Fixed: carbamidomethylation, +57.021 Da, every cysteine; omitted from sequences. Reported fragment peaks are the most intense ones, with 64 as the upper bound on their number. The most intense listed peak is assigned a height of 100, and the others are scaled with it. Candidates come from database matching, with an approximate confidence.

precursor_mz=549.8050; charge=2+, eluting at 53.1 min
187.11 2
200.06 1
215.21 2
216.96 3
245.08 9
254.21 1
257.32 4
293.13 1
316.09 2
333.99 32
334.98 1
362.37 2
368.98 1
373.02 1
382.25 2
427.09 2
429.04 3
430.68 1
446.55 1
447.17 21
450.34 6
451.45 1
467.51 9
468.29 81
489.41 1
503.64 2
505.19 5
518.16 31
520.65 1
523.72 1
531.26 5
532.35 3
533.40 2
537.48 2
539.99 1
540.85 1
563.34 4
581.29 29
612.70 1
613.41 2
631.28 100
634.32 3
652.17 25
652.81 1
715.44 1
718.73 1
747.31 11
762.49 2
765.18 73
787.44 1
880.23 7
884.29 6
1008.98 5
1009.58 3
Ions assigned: y3-18 = 316.09 | y3 = 333.99 | y4-18 = 429.04 | y4 = 447.17 | b5-18 = 450.34 | b5-18 iso1 = 451.45 | b5 = 468.29 | y5 = 518.16 | b6-18 = 563.34 | b6 = 581.29 | y6-18 = 613.41 | y6 = 631.28 | b7-18 = 634.32 | b7 = 652.17 | b8-18 = 747.31 | b8 = 765.18 | b9 = 880.23 | y9 = 884.29 | b10 = 1009.58
Rank 1: TLPGVLALDEA
Confidence in the match: 99%
PTMs: none; Molecular formula: C49H83N11O17; Theoretical neutral mass: 1097.5968 Da; Error: -1.3 ppm; Cleavages seen: 7 of 10; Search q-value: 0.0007; Source protein: Phosphoglycerate kinase (Os02g0169300, B9EZR6); Taxon: Oryza sativa; Residues whose order the peaks leave open: T1-L2, P3-V5

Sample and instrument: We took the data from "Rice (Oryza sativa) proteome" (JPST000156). Organism(s): Oryza sativa. Conditions of this sample: material: undifferentiated cultured cells; extract: tryptic digest; fraction: SCX flow-through. For digestion, trypsin was used. For these measurements the instrument was LTQ Orbitrap and fragmentation was done by CID. Fragments were measured at unit resolution, so match them within 0.5 m/z.